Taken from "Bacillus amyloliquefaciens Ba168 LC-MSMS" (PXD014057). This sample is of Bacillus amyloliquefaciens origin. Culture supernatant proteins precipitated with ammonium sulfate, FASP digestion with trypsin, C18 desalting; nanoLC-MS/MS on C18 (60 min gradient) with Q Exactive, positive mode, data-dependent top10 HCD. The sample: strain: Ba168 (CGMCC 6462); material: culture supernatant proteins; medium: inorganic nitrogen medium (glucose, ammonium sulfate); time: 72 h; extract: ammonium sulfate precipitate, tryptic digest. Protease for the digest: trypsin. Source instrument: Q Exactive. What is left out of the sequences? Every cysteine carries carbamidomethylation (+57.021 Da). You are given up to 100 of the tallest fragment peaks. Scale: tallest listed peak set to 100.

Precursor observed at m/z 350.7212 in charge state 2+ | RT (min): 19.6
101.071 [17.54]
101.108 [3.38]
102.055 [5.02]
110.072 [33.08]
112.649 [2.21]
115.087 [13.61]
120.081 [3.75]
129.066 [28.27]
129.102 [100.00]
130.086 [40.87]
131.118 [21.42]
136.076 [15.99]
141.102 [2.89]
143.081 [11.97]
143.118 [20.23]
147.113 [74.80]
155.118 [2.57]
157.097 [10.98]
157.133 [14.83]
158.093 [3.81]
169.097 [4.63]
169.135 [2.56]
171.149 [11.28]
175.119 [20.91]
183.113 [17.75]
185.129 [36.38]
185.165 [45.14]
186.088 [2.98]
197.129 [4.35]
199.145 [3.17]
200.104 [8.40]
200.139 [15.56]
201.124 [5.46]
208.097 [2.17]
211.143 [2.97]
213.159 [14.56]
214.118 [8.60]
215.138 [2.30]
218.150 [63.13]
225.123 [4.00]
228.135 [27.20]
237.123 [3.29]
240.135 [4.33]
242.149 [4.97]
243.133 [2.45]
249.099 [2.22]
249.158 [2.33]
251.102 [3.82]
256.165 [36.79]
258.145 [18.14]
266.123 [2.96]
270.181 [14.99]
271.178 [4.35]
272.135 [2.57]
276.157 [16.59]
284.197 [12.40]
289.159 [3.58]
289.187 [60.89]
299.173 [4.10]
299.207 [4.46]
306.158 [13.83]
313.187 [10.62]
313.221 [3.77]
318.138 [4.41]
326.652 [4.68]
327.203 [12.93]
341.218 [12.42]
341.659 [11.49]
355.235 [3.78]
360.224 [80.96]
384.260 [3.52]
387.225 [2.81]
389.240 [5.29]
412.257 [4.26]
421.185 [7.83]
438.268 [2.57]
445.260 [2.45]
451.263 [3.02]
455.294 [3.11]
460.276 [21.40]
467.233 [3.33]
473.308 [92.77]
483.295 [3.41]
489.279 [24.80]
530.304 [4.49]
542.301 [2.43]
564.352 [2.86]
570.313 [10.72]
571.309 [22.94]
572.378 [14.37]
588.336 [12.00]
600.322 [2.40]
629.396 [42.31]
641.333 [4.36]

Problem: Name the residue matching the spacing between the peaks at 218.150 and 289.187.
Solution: For a gap of 71.037, the match is alanine (A), with residue mass 71.037.

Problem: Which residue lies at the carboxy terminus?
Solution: That is lysine (K).

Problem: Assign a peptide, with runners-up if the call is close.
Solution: AGVLAAAK (prob. 0.99)

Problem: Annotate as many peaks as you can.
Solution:
101.071 → a2
101.108 → immonium K
115.087 → int(AA-CO)
129.066 → b2
129.102 → y1-H2O
130.086 → y1-NH3
143.081 → int(AA)
147.113 → y1
157.097 → int(GV)
157.133 → int(LA-CO)
185.129 → int(LA)
185.165 → int(VL-CO)
200.139 → a3
201.124 → y2-NH3
213.159 → int(VL)
214.118 → int(AAA)
218.150 → y2
228.135 → b3
256.165 → int(LAA)
270.181 → int(GVL)
271.178 → y3-H2O
284.197 → int(VLA)
289.187 → y3
313.221 → a4
327.203 → int(LAAA)
341.218 → b4
355.235 → int(VLAA)
360.224 → y4
384.260 → a5
412.257 → b5
455.294 → a6
473.308 → y5
483.295 → b6
572.378 → y6
629.396 → y7

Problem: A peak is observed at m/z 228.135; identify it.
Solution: Identity of m/z 228.135: b3 - the first 3 residues (AGV), charge 1+.

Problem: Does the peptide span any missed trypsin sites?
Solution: No missed sites.

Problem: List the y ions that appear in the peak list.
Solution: y1, y2, y3, y4, y5, y6 and y7.

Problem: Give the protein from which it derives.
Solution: Arabinogalactan endo-beta-1,4-galactanase (BKP66_03375, A0AAP7TCP4), residues 109 to 116 (shared; other genes: 1).